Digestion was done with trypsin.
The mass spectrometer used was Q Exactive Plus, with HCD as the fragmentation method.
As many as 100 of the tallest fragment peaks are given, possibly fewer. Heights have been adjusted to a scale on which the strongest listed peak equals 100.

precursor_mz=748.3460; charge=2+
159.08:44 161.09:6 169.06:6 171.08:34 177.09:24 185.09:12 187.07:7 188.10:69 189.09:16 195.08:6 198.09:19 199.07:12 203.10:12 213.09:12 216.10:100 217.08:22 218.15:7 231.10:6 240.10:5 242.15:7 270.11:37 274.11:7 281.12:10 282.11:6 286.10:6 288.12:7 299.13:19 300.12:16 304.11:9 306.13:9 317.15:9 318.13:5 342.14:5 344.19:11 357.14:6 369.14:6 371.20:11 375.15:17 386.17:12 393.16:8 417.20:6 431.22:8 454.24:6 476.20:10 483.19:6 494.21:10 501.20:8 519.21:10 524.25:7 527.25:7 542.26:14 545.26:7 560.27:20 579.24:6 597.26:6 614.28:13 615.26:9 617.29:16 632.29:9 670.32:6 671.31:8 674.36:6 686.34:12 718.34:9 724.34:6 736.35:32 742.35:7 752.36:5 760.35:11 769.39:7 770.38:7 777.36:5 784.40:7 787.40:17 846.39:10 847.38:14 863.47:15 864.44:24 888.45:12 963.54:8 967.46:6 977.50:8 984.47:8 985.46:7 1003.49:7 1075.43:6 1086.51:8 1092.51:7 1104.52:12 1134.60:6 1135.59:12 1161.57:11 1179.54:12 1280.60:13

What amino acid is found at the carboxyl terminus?
Residue: threonine (T).

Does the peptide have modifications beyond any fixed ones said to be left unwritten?
Yes, it bears a diglycine remnant of ubiquitin on K8.

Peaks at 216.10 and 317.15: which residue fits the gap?
A gap of 101.05 fits threonine (T), residue mass 101.05.

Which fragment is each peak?
177.09: y2+
306.13: y3+
393.16: y4+
494.21: y5+
736.35: y6+
977.50: y8+
1092.51: y9+
1179.54: y10+
1280.60: y11+
216.10: b2+
317.15: b3+
519.21: b5+
632.29: b6+
760.35: b7+
159.08: y2-H2O+
288.12: y3-H2O+
375.15: y4-H2O+
476.20: y5-H2O+
718.34: y6-H2O+
846.39: y7-H2O+
847.38: y7-NH3+
198.09: b2-H2O+
199.07: b2-NH3+
299.13: b3-H2O+
300.12: b3-NH3+
386.17: b4-H2O+
501.20: b5-H2O+
614.28: b6-H2O+
615.26: b6-NH3+
742.35: b7-H2O+
984.47: b8-H2O+
985.46: b8-NH3+
1086.51: b9-NH3+
188.10: a2+
161.09: internal TS-CO
169.06: internal EG-H2O
171.08: internal TS-H2O
185.09: internal TT-H2O
187.07: internal EG
189.09: internal TS
203.10: internal TT
217.08: internal SE
242.15: internal LQ
344.19: internal K(gg)T
371.20: internal QK(gg)
417.20: internal TSDL
431.22: internal K(gg)TS
560.27: internal K(gg)TSE

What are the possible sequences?
NTTSDLQK(gg)TSEGT (99%)

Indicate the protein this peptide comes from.
Hepatoma-derived growth factor-related protein 3 (HDGFL3, Q9Y3E1), residues 191 to 203.

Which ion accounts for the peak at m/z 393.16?
It is y4+ at m/z 393.16: the last 4 residues (SEGT), charge 1+.

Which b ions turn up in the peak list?
b2, b3, b5, b6 and b7.